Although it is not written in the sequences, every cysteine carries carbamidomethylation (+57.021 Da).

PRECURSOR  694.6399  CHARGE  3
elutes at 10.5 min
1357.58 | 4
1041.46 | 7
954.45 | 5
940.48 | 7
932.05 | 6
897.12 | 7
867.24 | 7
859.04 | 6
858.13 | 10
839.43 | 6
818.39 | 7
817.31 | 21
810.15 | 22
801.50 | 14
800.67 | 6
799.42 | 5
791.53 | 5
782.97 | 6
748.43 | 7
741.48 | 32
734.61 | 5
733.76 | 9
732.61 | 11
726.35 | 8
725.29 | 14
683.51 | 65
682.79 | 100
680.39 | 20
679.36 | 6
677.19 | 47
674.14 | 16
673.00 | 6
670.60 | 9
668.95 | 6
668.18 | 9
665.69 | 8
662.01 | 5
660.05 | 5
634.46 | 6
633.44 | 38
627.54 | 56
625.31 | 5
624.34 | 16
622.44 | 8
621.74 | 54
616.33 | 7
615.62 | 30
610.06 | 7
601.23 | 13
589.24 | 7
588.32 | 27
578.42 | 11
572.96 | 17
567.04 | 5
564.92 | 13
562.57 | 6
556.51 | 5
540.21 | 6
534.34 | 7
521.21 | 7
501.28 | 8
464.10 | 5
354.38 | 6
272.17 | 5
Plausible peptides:
  SDFNHTDHSTTNHSQTPR (secure)
Mods: none; Chemical formula: C84H124N30O33; Theoretical neutral mass: 2080.8947 Da; Bond coverage: 12 of 17; From protein: Serine protease HtrA-like (NWMN_1621, A0A0H3K902); Position in protein: 2-19; Organism: Staphylococcus aureus
Interpreted peaks:
y(2) 272.17
b(4) 464.10
y(4) 501.28
y(10)^2 564.92
y(15)^3 578.42
y(5) 588.32
y(5) 13C 589.24
b(5) 601.23
b(11)^2 622.44
y(11)-H2O^2 624.34
y(16)^3 627.54
y(11)^2 633.44
y(17)^3 665.69
b(12)^2 679.36
y(6) 725.29
y(6) 13C 726.35
y(13)-H2O^2 732.61
y(13)^2 741.48
b(14)^2 791.53
b(7)-H2O 799.42
y(14)^2 810.15
b(7) 817.31
b(7) 13C 818.39
y(7) 839.43
y(15)-H2O^2 858.13
b(12) 1357.58

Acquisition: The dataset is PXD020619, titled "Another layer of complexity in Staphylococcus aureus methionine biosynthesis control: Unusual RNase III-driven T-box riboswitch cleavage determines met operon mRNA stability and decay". Taxon: Staphylococcus aureus subsp. aureus str. Newman. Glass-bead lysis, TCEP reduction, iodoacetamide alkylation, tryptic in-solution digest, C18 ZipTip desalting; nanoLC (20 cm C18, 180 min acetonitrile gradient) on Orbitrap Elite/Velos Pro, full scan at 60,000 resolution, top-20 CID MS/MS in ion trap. The sample: strain: Newman; material: cells; medium: chemically defined medium without methionine; treatment: methionine addition after methionine deprivation; dose: 10 mM methionine; time: 240 min after methionine addition; method: Orbitrap Elite, label-free. Peptides were generated by digestion with trypsin. The method of fragmentation was CID. Fragments were measured at unit resolution, so match them within 0.5 m/z.